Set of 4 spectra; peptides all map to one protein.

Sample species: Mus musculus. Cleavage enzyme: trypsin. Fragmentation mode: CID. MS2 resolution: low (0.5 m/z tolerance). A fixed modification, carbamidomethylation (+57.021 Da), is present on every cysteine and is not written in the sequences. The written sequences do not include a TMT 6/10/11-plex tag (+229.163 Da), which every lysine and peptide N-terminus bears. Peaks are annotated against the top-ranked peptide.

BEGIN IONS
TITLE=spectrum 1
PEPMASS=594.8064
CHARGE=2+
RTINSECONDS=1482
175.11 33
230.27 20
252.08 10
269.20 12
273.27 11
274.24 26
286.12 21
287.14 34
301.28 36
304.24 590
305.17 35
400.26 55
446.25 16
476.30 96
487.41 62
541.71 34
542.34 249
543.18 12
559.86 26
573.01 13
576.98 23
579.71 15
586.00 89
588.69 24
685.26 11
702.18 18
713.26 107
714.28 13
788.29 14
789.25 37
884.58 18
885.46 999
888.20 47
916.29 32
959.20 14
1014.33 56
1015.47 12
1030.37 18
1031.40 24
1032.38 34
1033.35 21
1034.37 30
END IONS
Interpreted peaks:
y1 175.11
y2 304.24
y4 476.30
y7 789.25
y8 888.20
b1 301.28
b2 400.26
b3 487.41
b5 713.26
b7 885.46
b8 1014.33
y2-H2O 286.12
y2-NH3 287.14
precursor-H2O 2+ 586.00
b5 isotope 714.28
b8 isotope 1015.47
Plausible peptides: {"AVSPEGDER": 0.99}

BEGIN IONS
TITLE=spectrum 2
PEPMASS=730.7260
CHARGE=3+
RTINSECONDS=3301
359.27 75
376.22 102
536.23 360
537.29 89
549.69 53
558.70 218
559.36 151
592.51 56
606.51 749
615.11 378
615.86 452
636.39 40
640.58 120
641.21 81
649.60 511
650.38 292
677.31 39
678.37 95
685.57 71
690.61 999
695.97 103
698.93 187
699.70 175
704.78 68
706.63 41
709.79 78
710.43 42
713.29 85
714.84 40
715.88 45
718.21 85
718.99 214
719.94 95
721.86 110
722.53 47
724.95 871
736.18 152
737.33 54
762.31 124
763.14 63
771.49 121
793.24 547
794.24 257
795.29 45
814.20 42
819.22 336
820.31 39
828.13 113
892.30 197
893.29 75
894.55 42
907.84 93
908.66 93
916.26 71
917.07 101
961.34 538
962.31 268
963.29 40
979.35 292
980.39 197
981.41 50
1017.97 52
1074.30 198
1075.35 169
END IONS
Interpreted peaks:
y1 376.22
y2 536.23
y4 736.18
y5 793.24
y6 892.30
y7 979.35
y8 2+ 558.70
y9 2+ 615.11
y14 2+ 916.26
b4 718.21
b6 961.34
b7 1074.30
b8 2+ 606.51
b9 2+ 649.60
b12 2+ 771.49
b12-H2O 2+ 762.31
b13 2+ or b5-H2O 828.13
precursor-H2O 3+ 724.95
y2 isotope 537.29
y4 isotope 737.33
y5 isotope 794.24
y6 isotope 893.29
b6 isotope 962.31
y7 isotope 980.39
b7 isotope 1075.35
Plausible peptides: {"EPYVQDIHSVGSLCK": 0.99}

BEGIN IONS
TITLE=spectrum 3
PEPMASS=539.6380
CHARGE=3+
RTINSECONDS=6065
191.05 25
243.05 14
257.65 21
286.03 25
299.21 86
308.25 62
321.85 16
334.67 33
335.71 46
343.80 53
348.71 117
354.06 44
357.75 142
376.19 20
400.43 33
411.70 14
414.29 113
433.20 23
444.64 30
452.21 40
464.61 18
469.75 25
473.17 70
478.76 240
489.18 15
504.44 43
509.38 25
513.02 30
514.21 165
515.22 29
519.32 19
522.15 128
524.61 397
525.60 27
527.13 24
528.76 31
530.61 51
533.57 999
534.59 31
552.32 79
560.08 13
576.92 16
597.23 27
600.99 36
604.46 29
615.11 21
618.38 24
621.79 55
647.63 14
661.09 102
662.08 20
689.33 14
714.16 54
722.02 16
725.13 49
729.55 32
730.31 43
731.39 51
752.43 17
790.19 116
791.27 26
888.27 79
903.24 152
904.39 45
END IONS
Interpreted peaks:
y5 661.09
y6 790.19
y7 903.24
y7 2+ 452.21
b3 615.11
b4 714.16
b4 2+ 357.75
b6 2+ 478.76
y2-H2O 286.03
b3-H2O 2+ 299.21
b5 2+ or y10 3+ 414.29
y4 or b2 514.21
precursor-H2O 3+ 533.57
y5 isotope 662.08
y6 isotope 791.27
y7 isotope 904.39
Plausible peptides: {"FHTVIEFPLER": 0.99}

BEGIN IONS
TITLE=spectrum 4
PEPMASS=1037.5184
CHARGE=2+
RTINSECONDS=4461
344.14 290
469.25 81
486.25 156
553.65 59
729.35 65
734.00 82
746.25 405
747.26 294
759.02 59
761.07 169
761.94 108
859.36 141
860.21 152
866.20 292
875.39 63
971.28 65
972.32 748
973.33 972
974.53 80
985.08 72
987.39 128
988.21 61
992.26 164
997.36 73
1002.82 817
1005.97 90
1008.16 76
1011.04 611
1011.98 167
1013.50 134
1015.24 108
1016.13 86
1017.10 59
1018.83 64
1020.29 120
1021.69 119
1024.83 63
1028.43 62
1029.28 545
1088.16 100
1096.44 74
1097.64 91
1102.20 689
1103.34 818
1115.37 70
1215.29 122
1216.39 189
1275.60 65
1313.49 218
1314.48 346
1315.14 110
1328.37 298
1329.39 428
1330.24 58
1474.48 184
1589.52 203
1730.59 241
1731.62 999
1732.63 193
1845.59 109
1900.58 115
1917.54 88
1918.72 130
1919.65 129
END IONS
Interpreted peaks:
y6 746.25
y7 859.36
y8 972.32
y10 1216.39
y11 1313.49
y14 1730.59
y14 2+ 866.20
b1 344.14
b4 761.07
b6 987.39
b7 1102.20
b8 1215.29
b9 1328.37
precursor-H2O 2+ 1028.43
precursor-NH3 2+ 1029.28
b4 isotope 761.94
b6 isotope 988.21
Plausible peptides: {"NPCCPEDILPYPTIR": 0.99}

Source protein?
Rho GTPase-activating protein 32 (Arhgap32, Q811P8).